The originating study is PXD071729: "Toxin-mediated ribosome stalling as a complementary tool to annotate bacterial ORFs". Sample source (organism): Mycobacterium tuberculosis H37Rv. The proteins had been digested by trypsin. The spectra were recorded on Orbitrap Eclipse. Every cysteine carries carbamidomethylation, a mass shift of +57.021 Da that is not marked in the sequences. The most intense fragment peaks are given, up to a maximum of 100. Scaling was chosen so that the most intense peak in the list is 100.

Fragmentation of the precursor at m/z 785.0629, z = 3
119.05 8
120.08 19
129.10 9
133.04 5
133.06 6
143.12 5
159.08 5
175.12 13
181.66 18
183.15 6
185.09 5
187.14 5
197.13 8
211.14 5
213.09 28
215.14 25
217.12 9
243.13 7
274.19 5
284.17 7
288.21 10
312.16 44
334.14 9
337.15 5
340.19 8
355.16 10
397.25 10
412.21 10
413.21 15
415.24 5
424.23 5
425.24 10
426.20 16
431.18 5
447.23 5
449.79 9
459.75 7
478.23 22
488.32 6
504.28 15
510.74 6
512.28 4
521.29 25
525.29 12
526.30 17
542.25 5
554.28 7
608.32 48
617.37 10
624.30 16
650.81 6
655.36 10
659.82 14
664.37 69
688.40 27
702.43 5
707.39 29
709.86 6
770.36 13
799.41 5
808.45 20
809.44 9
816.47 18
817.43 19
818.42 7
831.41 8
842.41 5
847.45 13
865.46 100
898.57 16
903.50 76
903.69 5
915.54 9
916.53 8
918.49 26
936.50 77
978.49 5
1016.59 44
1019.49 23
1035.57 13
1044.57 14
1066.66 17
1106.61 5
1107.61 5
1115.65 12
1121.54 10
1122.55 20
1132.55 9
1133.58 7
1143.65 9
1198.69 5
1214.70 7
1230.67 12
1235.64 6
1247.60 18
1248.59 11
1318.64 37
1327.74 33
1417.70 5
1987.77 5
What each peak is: 175.12 = y1, 274.19 = y2, 424.23 = y8-H2O++, 431.18 = int. SDID, 459.75 = y9-H2O++, 478.23 = b4, 521.29 = y4, 542.25 = int. PLESD, 608.32 = y5, 624.30 = b11++, 650.81 = b12-H2O++, 659.82 = b12++, 707.39 = y6, 799.41 = b7-H2O, 808.45 = y7, 847.45 = y8-H2O, 865.46 = y8, 918.49 = y9-H2O, 936.50 = y9, 1019.49 = b9, 1035.57 = y10, 1106.61 = y11, 1107.61 = y11 M+1, 1247.60 = b11, 1318.64 = b12, 1417.70 = b13
Proposed sequence: KYDAPLESDIDAVAGTVSGW(kyn)VR
How sure: very likely, 90%
Modifications: oxidation to kynurenine on W20
Chemical formula: C103H161N27O36
Mass error: +3.0 ppm
Cleavages seen: 12 of 21
Source protein: Putative acetolactate synthase large subunit IlvX (ilvX, O53554)
Location: 106-127
Residues whose order the peaks leave open: K1-A4, P5-D9, I10-D11, G19-W20